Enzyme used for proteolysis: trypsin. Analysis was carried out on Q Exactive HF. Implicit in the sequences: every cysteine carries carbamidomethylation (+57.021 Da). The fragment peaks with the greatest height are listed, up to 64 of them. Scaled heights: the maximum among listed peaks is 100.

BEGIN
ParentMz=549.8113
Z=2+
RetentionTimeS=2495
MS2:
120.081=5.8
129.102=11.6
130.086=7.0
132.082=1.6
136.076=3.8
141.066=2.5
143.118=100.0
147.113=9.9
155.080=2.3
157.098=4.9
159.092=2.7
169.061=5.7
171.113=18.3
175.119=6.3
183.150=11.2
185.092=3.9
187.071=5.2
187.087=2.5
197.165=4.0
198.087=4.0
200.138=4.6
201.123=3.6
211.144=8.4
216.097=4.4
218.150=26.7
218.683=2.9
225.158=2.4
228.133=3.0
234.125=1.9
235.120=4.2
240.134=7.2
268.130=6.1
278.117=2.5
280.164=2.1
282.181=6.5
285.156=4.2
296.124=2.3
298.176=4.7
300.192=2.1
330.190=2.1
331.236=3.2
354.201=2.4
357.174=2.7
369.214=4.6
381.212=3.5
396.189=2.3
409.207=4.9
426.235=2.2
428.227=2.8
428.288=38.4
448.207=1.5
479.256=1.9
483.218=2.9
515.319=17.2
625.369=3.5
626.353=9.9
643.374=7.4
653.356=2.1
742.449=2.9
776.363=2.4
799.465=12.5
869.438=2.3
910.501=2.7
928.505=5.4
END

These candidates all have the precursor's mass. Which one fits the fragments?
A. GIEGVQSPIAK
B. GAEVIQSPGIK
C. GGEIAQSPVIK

Answer: A
Matches (b and y ions) = 11 for A, 3 for B and 3 for C.

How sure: 99%
Peak labels: 129.102 y1-H2O+ | 130.086 y1-NH3+ | 143.118 a2+ | 147.113 y1+ | 157.098 internal GV | 169.061 internal EG-H2O | 171.113 b2+ | 183.150 internal PI-CO | 185.092 internal SP | 187.071 internal EG | 198.087 internal QS-H2O | 200.138 y2-H2O+ | 201.123 y2-NH3+ | 211.144 internal PI | 216.097 internal QS | 218.150 y2+ | 228.133 internal VQ | 280.164 internal SPI-H2O | 282.181 internal PIA | 285.156 internal GVQ | 298.176 internal SPI | 331.236 y3+ | 357.174 b4+ | 369.214 internal SPIA | 426.235 internal QSPI | 428.288 y4+ | 515.319 y5+ | 625.369 y6-H2O+ | 626.353 y6-NH3+ | 643.374 y6+ | 742.449 y7+ | 799.465 y8+ | 910.501 y9-H2O+ | 928.505 y9+